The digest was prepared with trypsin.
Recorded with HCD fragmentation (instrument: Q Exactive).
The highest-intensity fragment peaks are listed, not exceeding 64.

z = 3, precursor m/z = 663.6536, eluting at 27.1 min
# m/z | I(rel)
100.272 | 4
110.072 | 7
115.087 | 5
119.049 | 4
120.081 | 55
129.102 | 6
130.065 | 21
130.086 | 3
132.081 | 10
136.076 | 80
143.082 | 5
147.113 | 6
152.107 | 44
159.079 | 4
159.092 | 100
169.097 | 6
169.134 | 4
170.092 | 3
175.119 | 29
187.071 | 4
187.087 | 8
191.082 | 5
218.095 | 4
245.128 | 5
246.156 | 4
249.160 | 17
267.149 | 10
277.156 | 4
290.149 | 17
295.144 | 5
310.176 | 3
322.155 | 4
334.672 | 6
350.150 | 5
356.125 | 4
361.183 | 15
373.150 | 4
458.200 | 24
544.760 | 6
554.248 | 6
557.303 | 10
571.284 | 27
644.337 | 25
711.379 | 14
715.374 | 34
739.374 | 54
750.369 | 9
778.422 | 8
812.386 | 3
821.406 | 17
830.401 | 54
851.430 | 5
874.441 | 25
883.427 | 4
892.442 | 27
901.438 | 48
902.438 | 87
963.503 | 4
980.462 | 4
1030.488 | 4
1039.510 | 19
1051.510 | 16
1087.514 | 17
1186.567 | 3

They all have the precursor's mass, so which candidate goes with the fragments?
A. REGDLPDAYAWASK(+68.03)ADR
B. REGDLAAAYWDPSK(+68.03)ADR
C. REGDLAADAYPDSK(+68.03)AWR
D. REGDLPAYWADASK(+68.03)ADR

Answer: D (REGDLPAYWADASK(+68.03)ADR).

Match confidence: firm
Fragment assignments: imm(W) at 159.092 | b8 at 902.438 | imm(Y) at 136.076 | b7 at 739.374 | y7 at 830.401 | y8 at 901.438 | y6 at 715.374 | y1 at 175.119 | b5 at 571.284 | a8 at 874.441 | y5 at 644.337 | b4 at 458.200 | y2 at 290.149 | y9 at 1087.514 | y3 at 361.183 | a7 at 711.379 | y4 at 557.303 | b9 2+ at 544.760 | b6 2+ at 334.672 | int PA at 169.097 | int YW at 350.150 | int YW-CO at 322.155 | y8-H2O at 883.427 | int WAD at 373.150 | int EG at 187.071 | y7-H2O at 812.386